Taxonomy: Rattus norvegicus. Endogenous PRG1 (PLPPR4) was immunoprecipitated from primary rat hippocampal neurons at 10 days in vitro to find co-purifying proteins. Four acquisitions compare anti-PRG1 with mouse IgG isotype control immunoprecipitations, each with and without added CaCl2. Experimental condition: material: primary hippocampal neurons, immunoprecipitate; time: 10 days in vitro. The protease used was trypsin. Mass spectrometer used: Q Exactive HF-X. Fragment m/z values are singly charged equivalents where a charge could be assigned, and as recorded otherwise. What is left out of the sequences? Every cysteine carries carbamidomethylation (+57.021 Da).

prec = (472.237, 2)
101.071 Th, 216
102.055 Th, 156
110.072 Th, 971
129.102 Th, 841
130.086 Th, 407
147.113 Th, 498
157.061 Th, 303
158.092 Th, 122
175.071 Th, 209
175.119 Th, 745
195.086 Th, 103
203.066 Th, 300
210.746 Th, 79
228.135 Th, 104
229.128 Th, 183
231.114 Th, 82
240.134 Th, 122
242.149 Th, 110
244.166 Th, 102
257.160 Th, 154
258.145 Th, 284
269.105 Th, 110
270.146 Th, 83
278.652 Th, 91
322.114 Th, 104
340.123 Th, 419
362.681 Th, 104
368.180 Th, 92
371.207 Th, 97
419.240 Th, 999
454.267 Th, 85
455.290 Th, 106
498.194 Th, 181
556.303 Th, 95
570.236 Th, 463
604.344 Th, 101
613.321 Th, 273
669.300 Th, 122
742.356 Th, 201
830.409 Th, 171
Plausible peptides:
* SDHMVVQK, almost certain
Modifications: none | Bond coverage: 5 of 7 | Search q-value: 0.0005 | Measured neutral mass: 942.459 Da
Fragment ions:
Q immonium 101.071
H immonium 110.072
y1-H2O 129.102
y1-NH3 130.086
y1 147.113
a2 175.071
b2 203.066
y2-H2O 257.160
y2-NH3 258.145
b3-H2O 322.114
b3 340.123
y6++ 371.207
b5 570.236
y5 604.344
b6 669.300